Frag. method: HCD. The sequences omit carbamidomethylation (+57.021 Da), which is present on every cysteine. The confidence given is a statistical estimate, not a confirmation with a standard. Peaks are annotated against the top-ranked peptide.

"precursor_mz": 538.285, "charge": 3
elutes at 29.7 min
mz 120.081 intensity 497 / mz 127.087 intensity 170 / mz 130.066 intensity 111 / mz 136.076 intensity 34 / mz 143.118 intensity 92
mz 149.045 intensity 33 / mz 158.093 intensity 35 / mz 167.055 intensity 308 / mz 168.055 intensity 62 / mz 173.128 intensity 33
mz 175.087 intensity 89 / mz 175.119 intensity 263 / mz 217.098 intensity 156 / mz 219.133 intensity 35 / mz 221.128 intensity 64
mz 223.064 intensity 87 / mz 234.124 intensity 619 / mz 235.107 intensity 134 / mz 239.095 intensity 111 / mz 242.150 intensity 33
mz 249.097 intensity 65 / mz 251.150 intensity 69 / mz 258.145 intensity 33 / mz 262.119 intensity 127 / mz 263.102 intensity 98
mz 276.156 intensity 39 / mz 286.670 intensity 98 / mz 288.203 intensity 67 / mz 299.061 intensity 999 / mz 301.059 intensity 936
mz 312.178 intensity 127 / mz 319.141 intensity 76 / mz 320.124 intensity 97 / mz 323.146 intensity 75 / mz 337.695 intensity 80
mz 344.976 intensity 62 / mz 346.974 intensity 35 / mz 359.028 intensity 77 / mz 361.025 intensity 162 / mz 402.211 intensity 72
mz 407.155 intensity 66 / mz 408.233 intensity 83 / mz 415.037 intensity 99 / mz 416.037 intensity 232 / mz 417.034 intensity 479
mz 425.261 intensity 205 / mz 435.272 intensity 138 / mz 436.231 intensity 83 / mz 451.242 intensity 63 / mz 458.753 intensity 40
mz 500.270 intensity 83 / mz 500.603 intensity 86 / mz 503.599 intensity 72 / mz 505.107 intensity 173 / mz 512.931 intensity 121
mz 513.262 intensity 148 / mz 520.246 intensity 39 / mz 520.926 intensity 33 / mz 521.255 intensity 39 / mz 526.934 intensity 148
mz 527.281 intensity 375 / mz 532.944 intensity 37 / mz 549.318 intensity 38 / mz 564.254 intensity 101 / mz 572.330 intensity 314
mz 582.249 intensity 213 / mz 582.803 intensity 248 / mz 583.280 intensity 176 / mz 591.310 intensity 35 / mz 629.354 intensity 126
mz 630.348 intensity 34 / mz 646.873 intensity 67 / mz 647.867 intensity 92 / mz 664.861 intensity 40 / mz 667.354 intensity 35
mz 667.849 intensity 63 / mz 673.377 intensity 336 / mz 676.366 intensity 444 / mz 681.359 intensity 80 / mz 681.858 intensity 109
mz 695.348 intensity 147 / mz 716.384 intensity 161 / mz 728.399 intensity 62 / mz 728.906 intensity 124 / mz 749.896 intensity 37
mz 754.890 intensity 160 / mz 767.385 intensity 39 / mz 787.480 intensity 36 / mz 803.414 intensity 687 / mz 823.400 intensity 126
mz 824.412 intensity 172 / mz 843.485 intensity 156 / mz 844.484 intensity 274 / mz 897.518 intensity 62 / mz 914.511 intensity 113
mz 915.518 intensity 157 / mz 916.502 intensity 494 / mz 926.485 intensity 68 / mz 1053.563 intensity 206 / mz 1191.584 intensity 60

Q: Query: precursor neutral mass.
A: In daltons, 1611.833, from (m/z − 1.00728) × 3.

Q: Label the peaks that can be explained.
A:
m/z 175.119: y1+
m/z 288.203: y2+
m/z 435.272: y3+
m/z 572.330: y4+
m/z 286.670: y4++
m/z 629.354: y5+
m/z 716.384: y6+
m/z 803.414: y7+
m/z 402.211: y7++
m/z 916.502: y8+
m/z 458.753: y8++
m/z 1053.563: y9+
m/z 527.281: y9++
m/z 591.310: y10++
m/z 676.366: y12++
m/z 749.896: y13++
m/z 500.270: y13+++
m/z 262.119: b2+
m/z 319.141: b3+
m/z 521.255: b10++
m/z 158.093: y1-NH3+
m/z 582.803: y10-NH3++
m/z 667.354: y12-H2O++
m/z 667.849: y12-NH3++
m/z 234.124: a2+
m/z 436.231: int GLQH
m/z 120.081: Imm-F
m/z 500.603: y13+++ isotope

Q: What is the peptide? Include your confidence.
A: NFGLQHLSSGHFLR
Confidence in the match: 99%
Looks chimeric with: NAHSTAIAGLTFLHR [z=3] - y2+ 312.178, b3+ 323.146, y3+ 425.261, y5+ 673.377, b7+ 695.348, y7+ 843.485